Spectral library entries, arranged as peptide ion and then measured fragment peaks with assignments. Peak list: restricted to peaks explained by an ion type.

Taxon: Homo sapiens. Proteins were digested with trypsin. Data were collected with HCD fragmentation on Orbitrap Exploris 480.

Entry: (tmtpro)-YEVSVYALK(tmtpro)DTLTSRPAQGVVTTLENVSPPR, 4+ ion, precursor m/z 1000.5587
136.08 32 Imm-Y
175.12 24 y1
272.17 6 y2
305.21 30 cleaved tag
352.20 9 y3-NH3
369.22 7 y3
440.28 12 a1
468.28 9 b1
597.32 10 b2
669.37 6 y6
696.39 12 b3
831.49 17 b9(2+)
882.49 10 b5
889.00 25 b10(2+)
985.56 8 y25(3+)
1039.91 11 y26(3+)
1045.55 6 b6
1072.94 7 y27(3+)
1112.11 100 y21(2+)
1116.59 8 b7
1134.97 6 y29(3+)
1148.97 9 b26(3+)
1161.11 7 y22-NH3(2+)
1169.62 46 y22(2+)
1559.35 8 y26(2+)
1652.41 8 y28(2+)
1664.89 6 y16
Confidence: 99%

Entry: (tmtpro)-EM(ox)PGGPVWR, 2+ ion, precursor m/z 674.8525
112.09 1 Imm-R-NH3
158.09 2 y1-NH3
159.09 6 Imm-W
175.12 12 y1
305.21 5 cleaved tag
344.17 5 y2-NH3
361.20 1 y2
406.26 7 a1
434.26 9 b1
517.29 4 b2-CH4SO
540.29 1 y4-NH3
557.32 2 y4
581.29 3 b2
614.34 2 y5
642.85 100 p-CH4SO(2+)
671.37 2 y6
728.39 7 b5-CH4SO
735.37 1 b4
751.39 3 y7-NH3
768.41 14 y7
792.39 4 b5
851.45 16 y8-CH4SO
915.45 1 y8
924.51 6 b7-CH4SO
960.51 1 a7
988.51 2 b7
Confidence: 99%

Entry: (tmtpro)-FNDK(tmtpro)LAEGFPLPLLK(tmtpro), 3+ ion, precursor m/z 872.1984
120.08 26 Imm-F
183.15 20 internal PL-CO
201.09 3 internal AE
211.14 17 internal PL
305.21 20 cleaved tag
387.77 7 y4(2+)
421.28 3 internal PLPL
424.29 3 a1
451.32 60 y1
452.28 9 b1
557.33 8 b4(2+)
564.40 35 y2
566.32 3 b2
613.87 15 b5(2+)
649.39 18 b6(2+)
677.49 12 y3
681.35 16 b3
713.91 23 b7(2+)
742.42 41 b8(2+)
774.54 100 y4
806.95 3 b9-H2O(2+)
815.96 50 b9(2+)
864.48 7 b10(2+)
887.62 9 y5
921.02 15 b11(2+)
984.68 40 y6
1113.66 4 b4
1188.76 6 y8
1226.73 5 b5
1297.78 3 b6
1317.81 3 y9
1426.82 5 b7
1483.84 6 b8
1602.91 5 a9
1630.90 8 b9
Confidence: 99%

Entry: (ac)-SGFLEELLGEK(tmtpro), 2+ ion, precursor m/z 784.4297
120.08 85 Imm-F
215.14 8 internal LE-CO
243.13 18 internal LE
259.09 17 internal EE
305.21 17 cleaved tag
306.14 18 a3
316.13 6 b3-H2O
334.14 84 b3
354.17 5 internal LEE-H2O
372.18 24 internal LEE
390.20 4 internal FLE
429.21 4 b4-H2O
447.22 59 b4
451.32 65 y1
485.26 3 internal LEEL
558.25 6 b5-H2O
562.35 3 y2-H2O
576.27 43 b5
580.36 24 y2
619.37 4 y3-H2O
637.38 100 y3
687.30 5 b6-H2O
705.31 21 b6
750.47 36 y4
863.55 17 y5
992.59 7 y6
Confidence: 99%

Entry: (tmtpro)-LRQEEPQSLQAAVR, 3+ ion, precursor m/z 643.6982
112.09 6 Imm-R-NH3
143.12 6 internal AV-CO
157.11 4 y1-H2O
158.09 13 y1-NH3
171.11 6 internal AV
175.12 72 y1
226.12 10 internal PQ
242.15 9 internal LQ
257.16 10 y2-NH3
274.19 4 y2
287.70 7 b2(2+)
305.21 13 cleaved tag
313.15 5 internal PQS
328.20 4 y3-NH3
345.22 6 y3
418.30 11 b1
476.76 5 y9-NH3(2+)
480.77 27 b5(2+)
485.28 8 y9(2+)
544.32 15 y5
557.37 9 b2-NH3
593.33 14 b7(2+)
627.84 11 b8-H2O(2+)
628.34 13 b8-H2O(2+) 13C
636.85 26 b8(2+)
637.69 8 p-H2O(3+)
638.02 10 p-NH3(3+)
657.40 13 y6
684.38 6 b9-H2O(2+)
685.43 10 b3-NH3
693.39 15 b9(2+)
744.43 30 y7
747.88 5 y13-NH3(2+)
756.40 6 y13(2+)
757.42 36 b10(2+)
792.93 21 b11(2+)
814.47 12 b4-NH3
828.45 16 b12(2+)
855.47 6 y8-NH3
872.49 14 y8
943.52 14 b5-NH3
952.52 5 y9-NH3
960.54 6 b5
969.55 100 y9
1080.58 5 y10-H2O
1098.59 19 y10
1227.63 11 y11
1355.69 14 y12
1494.76 5 y13-NH3
Confidence: 99%